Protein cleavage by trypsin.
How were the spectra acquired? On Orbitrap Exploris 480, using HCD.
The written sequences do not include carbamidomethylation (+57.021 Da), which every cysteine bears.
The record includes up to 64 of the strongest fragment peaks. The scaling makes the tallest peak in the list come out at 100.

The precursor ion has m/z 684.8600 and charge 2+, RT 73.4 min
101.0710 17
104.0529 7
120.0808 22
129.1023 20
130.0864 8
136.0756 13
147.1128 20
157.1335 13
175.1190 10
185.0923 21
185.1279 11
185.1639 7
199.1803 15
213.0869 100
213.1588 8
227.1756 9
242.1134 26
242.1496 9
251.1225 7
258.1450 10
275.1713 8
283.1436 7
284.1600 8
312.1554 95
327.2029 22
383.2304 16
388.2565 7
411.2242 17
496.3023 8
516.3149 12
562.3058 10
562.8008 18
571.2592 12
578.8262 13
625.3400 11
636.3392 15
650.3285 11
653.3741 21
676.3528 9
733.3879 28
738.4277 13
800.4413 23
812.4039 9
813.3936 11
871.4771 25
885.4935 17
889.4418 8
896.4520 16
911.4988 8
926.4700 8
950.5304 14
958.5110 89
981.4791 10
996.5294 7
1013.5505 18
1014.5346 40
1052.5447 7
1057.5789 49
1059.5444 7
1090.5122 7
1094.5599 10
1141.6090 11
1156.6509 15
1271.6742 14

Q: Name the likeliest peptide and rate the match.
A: PDVVSAFHQLQK
Assignment confidence: 0.90

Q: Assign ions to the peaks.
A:
101.0710  immonium Q
120.0808  immonium F
129.1023  y1-H2O+
130.0864  y1-NH3+
147.1128  y1+
185.0923  a2+
213.0869  b2+
242.1496  internal QL
258.1450  y2-NH3+
275.1713  y2+
284.1600  a3+
312.1554  b3+
383.2304  a4+
388.2565  y3+
411.2242  b4+
516.3149  y4+
578.8262  y10++
636.3392  y11++
653.3741  y5+
676.3528  prec-NH3++
800.4413  y6+
871.4771  y7+
958.5110  y8+
981.4791  b9+
1057.5789  y9+
1094.5599  b10+
1156.6509  y10+
1271.6742  y11+

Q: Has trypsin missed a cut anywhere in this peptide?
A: Missed cleavages: none.

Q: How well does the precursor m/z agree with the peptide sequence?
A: The theoretical value, m/z 684.8672, yields a relative error of -10.4 ppm.

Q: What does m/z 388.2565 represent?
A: For m/z 388.2565, the assignment is y3+: the last 3 residues (LQK), charge 1+.